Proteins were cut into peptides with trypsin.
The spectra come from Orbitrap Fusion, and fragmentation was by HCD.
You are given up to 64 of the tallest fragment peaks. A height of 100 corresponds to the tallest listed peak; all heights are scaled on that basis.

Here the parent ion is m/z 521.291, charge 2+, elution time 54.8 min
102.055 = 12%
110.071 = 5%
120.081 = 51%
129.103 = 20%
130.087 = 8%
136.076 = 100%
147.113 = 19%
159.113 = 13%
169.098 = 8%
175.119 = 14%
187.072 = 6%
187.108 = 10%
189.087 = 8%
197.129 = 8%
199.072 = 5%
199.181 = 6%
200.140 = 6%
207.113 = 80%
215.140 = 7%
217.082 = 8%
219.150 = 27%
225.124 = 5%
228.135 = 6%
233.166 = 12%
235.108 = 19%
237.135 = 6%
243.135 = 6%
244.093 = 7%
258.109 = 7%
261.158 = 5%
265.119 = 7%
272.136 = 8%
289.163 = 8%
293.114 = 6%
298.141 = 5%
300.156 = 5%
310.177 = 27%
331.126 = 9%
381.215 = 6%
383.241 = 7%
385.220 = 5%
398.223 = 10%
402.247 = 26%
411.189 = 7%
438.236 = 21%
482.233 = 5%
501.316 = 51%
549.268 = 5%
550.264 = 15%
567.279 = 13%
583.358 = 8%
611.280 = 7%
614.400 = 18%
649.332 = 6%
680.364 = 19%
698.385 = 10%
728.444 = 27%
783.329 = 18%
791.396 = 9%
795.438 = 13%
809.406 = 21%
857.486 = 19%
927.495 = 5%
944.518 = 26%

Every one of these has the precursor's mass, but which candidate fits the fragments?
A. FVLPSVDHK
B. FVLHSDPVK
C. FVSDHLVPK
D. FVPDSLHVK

D fits best.

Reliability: very strong, 99%
Matched peaks:
imm H 110.071
imm F 120.081
y1-H2O 129.103
y1-NH3 130.087
y1 147.113
a2 219.150
y3 383.241
y7++ 398.223
y5 583.358
y6 698.385
y7 795.438
Likely interfering peptide: AYELEGAYK [z=2] - b2 235.108, y2 310.177, y3 381.215, y4 438.236, y5 567.279, y6 680.364, y7 809.406